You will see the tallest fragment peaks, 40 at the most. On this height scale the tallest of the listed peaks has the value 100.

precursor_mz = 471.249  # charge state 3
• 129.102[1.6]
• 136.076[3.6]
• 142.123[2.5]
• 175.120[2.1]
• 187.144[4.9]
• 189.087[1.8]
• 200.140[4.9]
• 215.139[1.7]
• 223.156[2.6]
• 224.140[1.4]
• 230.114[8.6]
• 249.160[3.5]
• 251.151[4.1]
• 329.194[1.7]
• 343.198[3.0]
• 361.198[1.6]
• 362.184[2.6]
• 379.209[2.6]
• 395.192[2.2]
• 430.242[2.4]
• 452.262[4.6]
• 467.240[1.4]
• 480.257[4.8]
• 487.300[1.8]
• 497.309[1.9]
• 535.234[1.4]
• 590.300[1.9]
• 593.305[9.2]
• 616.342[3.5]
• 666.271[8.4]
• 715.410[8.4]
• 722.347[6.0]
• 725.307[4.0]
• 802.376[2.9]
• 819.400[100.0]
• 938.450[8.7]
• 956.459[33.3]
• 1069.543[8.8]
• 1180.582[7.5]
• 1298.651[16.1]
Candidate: ITQLHPEYTGPR (confidence 0.99)
Modified residues: none; Formula: C63H98N18O19; Backbone bonds with an ion: 10 of 11; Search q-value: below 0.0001
Peak identities: 175.120 = y1 +R; 329.194 = y3 +GP; 430.242 = y4 +T; 593.305 = y5 +Y; 722.347 = y6 +E; 819.400 = y7 +P; 956.459 = y8 +H; 1069.543 = y9 +L; 1298.651 = y11 +TQ; 215.139 = b2 +IT; 343.198 = b3 +Q; 802.376 = y7-NH3; 938.450 = y8-H2O; 1180.582 = y10-NH3; 590.300 = y10-H2O²⁺; 187.144 = a2; 223.156 = internal LH-CO; 230.114 = internal TQ; 251.151 = internal LH; 379.209 = internal QLH; 480.257 = internal TQLH; 136.076 = Y immonium

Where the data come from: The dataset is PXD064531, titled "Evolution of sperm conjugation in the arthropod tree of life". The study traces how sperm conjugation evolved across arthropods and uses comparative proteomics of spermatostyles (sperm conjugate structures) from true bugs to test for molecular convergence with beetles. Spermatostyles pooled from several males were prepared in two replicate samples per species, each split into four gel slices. The sample: organism: Cuerna striata; material: spermatostyles (pooled from several males); extract: SDS-PAGE gel slice, in-gel tryptic digest; fraction: gel slice 4. The sample was digested using trypsin. Measured on Orbitrap Fusion Lumos.